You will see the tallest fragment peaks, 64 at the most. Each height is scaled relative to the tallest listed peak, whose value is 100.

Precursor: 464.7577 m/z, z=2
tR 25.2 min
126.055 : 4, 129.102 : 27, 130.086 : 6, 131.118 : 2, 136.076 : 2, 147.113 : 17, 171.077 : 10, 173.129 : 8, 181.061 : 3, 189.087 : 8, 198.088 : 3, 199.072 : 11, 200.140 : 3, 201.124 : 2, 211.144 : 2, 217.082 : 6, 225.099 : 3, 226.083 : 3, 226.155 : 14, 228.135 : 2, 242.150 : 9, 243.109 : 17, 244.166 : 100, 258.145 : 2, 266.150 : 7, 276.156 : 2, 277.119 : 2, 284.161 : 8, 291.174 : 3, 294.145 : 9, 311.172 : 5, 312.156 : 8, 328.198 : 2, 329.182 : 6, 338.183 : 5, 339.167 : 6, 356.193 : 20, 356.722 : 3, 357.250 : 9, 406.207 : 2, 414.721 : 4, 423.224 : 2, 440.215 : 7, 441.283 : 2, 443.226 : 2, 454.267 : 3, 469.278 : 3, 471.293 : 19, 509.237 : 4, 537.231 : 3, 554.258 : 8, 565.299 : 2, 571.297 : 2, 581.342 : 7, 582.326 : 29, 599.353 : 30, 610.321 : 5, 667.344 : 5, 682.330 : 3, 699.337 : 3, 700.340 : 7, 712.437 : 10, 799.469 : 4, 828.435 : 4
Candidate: ESIQNIPK [99%]
Formula: C40H69N11O14 | Monoisotopic mass: 927.5025 Da | Cleavages seen: 7 of 7 | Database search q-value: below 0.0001 | Protein match: Two-component response regulator (SMUL_1539, A0AA86AM61) | Protein positions: 207-214 | Organism: Sulfurospirillum multivorans | Order not fixed by the main ion series: none
Interpreted peaks:
244.166	y2
599.353	y5
582.326	y5-NH3
129.102	y1-H2O
356.193	int IQN
471.293	y4
147.113	y1
243.109	int QN
226.155	y2-H2O
199.072	b2-H2O
712.437	y6
357.250	y3
242.150	int IQ
312.156	b3-H2O
554.258	b5-H2O
173.129	int SI-CO
189.087	a2
440.215	b4-H2O
130.086	y1-NH3
217.082	b2
329.182	int SIQ
667.344	b6-H2O
311.172	int SIQ-H2O
799.469	y7
200.140	int NI-CO
454.267	y4-NH3
469.278	int IQNI
356.722	y6 2+
443.226	int SIQN
211.144	int IP
201.124	int SI
228.135	int NI

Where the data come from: Species listed for the study: Sulfurospirillum multivorans and Sulfurospirillum cavolei NBRC 109482. Conditions of this sample: material: cells; extract: crude extract, short SDS gel cleanup. Protease for the digest: trypsin. Spectra were acquired by HCD fragmentation; the instrument was Orbitrap Fusion.